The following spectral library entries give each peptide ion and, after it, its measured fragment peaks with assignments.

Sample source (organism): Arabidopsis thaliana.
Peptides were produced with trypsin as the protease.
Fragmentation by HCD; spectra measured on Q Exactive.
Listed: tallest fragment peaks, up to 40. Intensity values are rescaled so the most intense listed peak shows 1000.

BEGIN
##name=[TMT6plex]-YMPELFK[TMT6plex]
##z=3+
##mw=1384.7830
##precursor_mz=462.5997
#m/z,intensity,label
110.071,86,
120.080,792,imm. F
120.091,42,
136.075,175,imm. Y
159.091,93,
173.150,33,
188.159,34,
199.107,56,internal PE-CO
226.720,423,
227.103,99,internal PE
230.169,603,tag ion
233.163,45,
248.180,80,
248.643,36,
262.174,44,y2++
299.162,34,
343.252,35,
365.236,162,a1+
375.273,33,
376.274,1000,y1+
386.259,70,
393.231,652,b1+
433.293,99,
436.274,121,
456.337,37,
465.745,53,
489.358,98,
496.277,118,a2+
518.271,43,
523.247,31,
523.343,838,y2+
524.268,910,b2+
597.315,58,
621.329,41,b3+
636.426,188,y3+
711.424,37,
722.370,280,a4+
747.461,41,y4-H2O+
750.365,568,b4+
835.468,33,
END
Match confidence: 99%